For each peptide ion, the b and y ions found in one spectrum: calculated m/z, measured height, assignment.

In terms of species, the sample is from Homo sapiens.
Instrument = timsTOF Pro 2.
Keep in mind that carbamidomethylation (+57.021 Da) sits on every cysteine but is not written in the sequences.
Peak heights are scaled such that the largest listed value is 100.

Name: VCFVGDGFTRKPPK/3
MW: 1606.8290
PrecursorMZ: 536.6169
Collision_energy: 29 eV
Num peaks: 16
260.11 27 b2
341.22 25 y3
465.78 27 y8^2
469.31 21 y4
506.24 34 b4
523.29 31 y9^2
551.80 46 y10^2
601.34 25 y11^2
625.41 8 y5
634.32 32 b11^2
674.87 100 y12^2
731.37 25 b13^2
754.89 25 y13^2
873.53 29 y7
930.55 13 y8
1102.60 13 y10

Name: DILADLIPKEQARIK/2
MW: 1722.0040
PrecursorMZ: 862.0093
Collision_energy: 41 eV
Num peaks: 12
342.20 66 b3
416.30 100 y3
487.34 57 y4
528.27 70 b5
615.39 63 y5
641.35 79 b6
754.43 77 b7
851.49 36 b8
969.58 98 y8
1082.67 54 y9
1195.75 78 y10
1236.68 24 b11

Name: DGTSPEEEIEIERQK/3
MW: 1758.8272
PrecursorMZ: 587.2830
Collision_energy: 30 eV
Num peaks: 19
274.10 20 b3
337.20 27 y5^2
401.72 37 y6^2
431.27 23 y3
458.27 33 y7^2
522.79 27 y8^2
560.32 9 y4
587.31 27 y9^2
651.83 27 y10^2
673.40 19 y5
700.36 100 y11^2
743.87 37 y12^2
794.40 28 y13^2
802.44 14 y6
845.32 29 b8
915.53 5 y7
1044.57 13 y8
1173.61 2 y9
1302.65 21 y10

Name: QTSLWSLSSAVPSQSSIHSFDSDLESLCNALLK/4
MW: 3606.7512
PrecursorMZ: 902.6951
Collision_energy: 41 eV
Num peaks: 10
703.34 61 b6
718.39 94 y6
816.43 64 b7
918.51 27 y8
990.49 39 b9
1061.53 36 b10
1176.06 50 y21^2
1224.57 69 b23^2
1224.59 100 y22^2
1477.72 58 y13

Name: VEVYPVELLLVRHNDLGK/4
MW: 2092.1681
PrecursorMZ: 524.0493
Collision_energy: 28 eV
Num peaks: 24
317.22 35 y3
328.19 40 b3
432.25 34 y4
469.76 49 y8^2
491.25 40 b4
526.30 59 y9^2
546.29 4 y5
582.85 55 y10^2
588.30 31 b5
639.39 50 y11^2
683.35 16 y6
687.37 33 b6
703.91 43 y12^2
705.92 37 b12^2
753.44 40 y13^2
801.97 100 y14^2
816.41 26 b7
839.45 23 y7
883.50 43 y15^2
929.50 16 b8
938.52 29 y8
1042.58 45 b9
1051.60 37 y9
1164.68 11 y10

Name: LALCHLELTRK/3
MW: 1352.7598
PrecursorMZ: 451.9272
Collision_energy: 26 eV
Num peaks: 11
404.26 3 y3
448.77 57 y7^2
517.35 39 y4
528.78 73 y8^2
585.33 53 y9^2
595.30 25 b5
620.85 100 y10^2
646.39 51 y5
759.47 61 y6
896.53 13 y7
1056.56 16 y8

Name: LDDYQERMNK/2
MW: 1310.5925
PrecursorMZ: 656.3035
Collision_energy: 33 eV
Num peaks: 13
344.15 96 b3
392.20 37 y3
507.21 49 b4
548.30 35 y4
677.34 58 y5
764.31 32 b6
805.40 79 y6
920.41 30 b7
968.46 100 y7
1051.45 82 b8
1083.49 24 y8
1165.49 47 b9
1198.52 24 y9

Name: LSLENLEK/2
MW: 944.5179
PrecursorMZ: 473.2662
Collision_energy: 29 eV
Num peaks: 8
276.16 17 y2
314.21 15 b3
389.24 21 y3
503.28 20 y4
632.32 45 y5
670.38 13 b6
745.41 100 y6
799.42 8 b7

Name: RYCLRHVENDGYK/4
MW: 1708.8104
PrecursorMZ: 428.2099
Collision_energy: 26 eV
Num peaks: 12
367.20 100 y3
375.20 85 b5^2
443.73 71 b6^2
482.22 56 y4
493.26 61 b7^2
596.27 27 y5
614.80 38 b9^2
615.81 27 y10^2
700.83 51 b11^2
725.31 73 y6
749.39 46 b5
824.38 26 y7

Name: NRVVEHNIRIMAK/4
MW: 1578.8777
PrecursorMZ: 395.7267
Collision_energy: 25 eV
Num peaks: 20
271.15 39 b2
349.19 25 y3
368.20 44 b6^2
370.22 36 b3
423.25 60 y7^2
425.22 42 b7^2
469.29 35 b4
491.78 37 y8^2
556.31 51 y9^2
559.81 39 b9^2
598.33 100 b5
616.35 37 b10^2
618.38 29 y5
681.87 22 b11^2
717.39 15 b12^2
731.46 30 y6
735.39 32 b6
845.50 10 y7
962.52 22 b8
982.56 33 y8